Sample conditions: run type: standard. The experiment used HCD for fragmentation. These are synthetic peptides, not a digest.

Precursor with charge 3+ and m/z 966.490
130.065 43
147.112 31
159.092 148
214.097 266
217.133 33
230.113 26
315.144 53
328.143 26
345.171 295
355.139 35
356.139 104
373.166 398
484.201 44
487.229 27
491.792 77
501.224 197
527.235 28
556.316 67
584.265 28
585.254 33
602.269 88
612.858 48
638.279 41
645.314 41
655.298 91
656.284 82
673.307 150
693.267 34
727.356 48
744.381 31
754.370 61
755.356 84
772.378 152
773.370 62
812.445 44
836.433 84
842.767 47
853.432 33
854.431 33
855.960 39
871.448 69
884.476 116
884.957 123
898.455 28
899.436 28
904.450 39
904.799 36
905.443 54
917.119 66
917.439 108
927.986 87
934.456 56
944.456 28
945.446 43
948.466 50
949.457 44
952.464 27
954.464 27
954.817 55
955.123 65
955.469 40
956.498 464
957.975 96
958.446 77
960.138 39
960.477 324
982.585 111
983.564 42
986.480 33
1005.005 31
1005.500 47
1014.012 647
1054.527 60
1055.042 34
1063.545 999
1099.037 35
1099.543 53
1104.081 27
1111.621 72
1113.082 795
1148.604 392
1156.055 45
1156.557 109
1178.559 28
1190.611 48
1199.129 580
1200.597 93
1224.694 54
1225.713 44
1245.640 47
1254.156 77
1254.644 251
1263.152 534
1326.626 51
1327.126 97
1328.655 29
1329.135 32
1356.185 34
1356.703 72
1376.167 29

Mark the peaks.
- 147.112: y1
- 159.092: immonium W
- 230.113: int QT
- 315.144: int WQ
- 345.171: a2
- 373.166: b2
- 484.201: b3-NH3
- 487.229: int WQTA
- 491.792: y9++
- 501.224: b3
- 556.316: y10++
- 584.265: b4-H2O
- 585.254: b4-NH3
- 602.269: b4
- 612.858: y11++
- 645.314: a5
- 655.298: b5-H2O
- 656.284: b5-NH3
- 673.307: b5
- 744.381: a6
- 754.370: b6-H2O
- 755.356: b6-NH3
- 772.378: b6
- 812.445: y15++
- 853.432: b7-H2O
- 854.431: b7-NH3
- 855.960: y16++
- 871.448: b7
- 884.476: y17++
- 927.986: y18++
- 956.498: y19++
- 960.477: p-H2O+++
- 982.585: y9
- 986.480: b8
- 1005.005: y20-H2O++
- 1005.500: y20-NH3++
- 1014.012: y20++
- 1054.527: y21-H2O++
- 1055.042: y21-NH3++
- 1063.545: y21++
- 1104.081: y22-H2O++
- 1111.621: y10
- 1113.082: y22++
- 1148.604: y23++
- 1190.611: y24-NH3++
- 1199.129: y24++
- 1224.694: y11
- 1254.156: y25-H2O++
- 1254.644: y25-NH3++
- 1263.152: y25++
- 1356.185: y26++
- 1376.167: b26++

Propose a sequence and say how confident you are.
WWQTAVVDGSGSGNEVIEGPQNARVLK
Estimated probability: 0.99
Could also be: none in contention

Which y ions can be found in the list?
y1, y9, y10, y11, y15, y16, y17, y18, y19, y20, y21, y22, y23, y24, y25 and y26.